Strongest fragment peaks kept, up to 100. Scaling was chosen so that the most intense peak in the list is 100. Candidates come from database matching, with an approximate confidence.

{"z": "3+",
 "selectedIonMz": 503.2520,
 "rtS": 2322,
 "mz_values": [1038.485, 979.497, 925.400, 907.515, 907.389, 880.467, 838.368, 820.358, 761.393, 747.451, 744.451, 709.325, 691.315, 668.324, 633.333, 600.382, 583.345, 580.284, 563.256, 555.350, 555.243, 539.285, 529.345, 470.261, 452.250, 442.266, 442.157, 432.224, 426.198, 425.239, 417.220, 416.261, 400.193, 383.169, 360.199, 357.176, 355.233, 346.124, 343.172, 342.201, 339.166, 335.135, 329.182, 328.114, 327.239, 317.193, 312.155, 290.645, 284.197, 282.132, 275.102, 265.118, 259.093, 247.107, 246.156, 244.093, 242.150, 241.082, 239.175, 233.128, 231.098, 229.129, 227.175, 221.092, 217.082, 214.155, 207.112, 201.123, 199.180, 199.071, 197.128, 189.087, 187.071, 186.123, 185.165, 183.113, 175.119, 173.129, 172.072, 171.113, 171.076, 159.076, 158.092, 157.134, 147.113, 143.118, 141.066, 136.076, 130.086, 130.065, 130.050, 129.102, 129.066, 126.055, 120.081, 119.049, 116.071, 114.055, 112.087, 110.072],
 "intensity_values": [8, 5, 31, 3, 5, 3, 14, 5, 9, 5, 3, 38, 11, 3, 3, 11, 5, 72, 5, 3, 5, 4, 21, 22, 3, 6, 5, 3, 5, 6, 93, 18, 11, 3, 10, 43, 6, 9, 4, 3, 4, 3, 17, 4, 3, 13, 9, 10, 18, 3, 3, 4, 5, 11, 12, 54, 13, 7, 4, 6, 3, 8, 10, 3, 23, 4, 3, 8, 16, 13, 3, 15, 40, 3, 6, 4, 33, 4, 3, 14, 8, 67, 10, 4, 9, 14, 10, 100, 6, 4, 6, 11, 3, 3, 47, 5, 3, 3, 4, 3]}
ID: DAGLLLSEEYGNAR - 99%
Modified residues: none
Molecular formula: C64H102N18O24
Monoisotopic mass: 1506.7314 Da
Precursor error: +1.8 ppm
Matched intensity: 75%
Source protein: Aspartokinase (Cthe_1375, A3DF78)
Position in protein: 145-158
Protein's organism: Acetivibrio thermocellus
Order taken from the database: D1-A2
What each peak is: 112.087: R-NH3 immonium, 129.066: internal AG, 136.076: Y immonium, 143.118: internal GL-CO, 158.092: y1-NH3, 159.076: a2, 171.113: internal GL, 172.072: internal GN, 173.129: internal LS-CO, 175.119: y1, 183.113: internal LS-H2O, 187.071: b2, 189.087: internal SE-CO, 199.071: internal SE-H2O, 199.180: internal LL-CO, 201.123: internal LS, 217.082: internal SE, 221.092: internal YG, 227.175: internal LL, 229.129: y2-NH3, 231.098: internal EE-CO, 241.082: internal EE-H2O, 242.150: internal AGL, 244.093: b3, 246.156: y2, 259.093: internal EE, 282.132: y5-NH3^2+, 284.197: internal GLL, 290.645: y5^2+, 328.114: internal SEE-H2O, 329.182: a4, 335.135: internal YGN, 339.166: b4-H2O, 343.172: y3-NH3, 346.124: internal SEE, 355.233: internal AGLL, 357.176: b4, 360.199: y3, 400.193: y4-NH3, 417.220: y4, 442.266: a5, 452.250: b5-H2O, 470.261: b5, 555.350: a6, 563.256: y5-NH3, 580.284: y5, 583.345: b6, 691.315: y6-H2O, 709.325: y6, 820.358: y7-H2O, 838.368: y7, 907.389: y8-H2O, 925.400: y8, 1038.485: y9

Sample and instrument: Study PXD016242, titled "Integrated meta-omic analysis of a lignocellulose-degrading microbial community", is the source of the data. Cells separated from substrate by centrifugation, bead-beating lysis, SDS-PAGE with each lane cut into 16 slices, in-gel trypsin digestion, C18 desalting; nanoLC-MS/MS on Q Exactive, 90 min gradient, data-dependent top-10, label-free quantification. Protein cleavage by trypsin. Acquired on Q Exactive with HCD.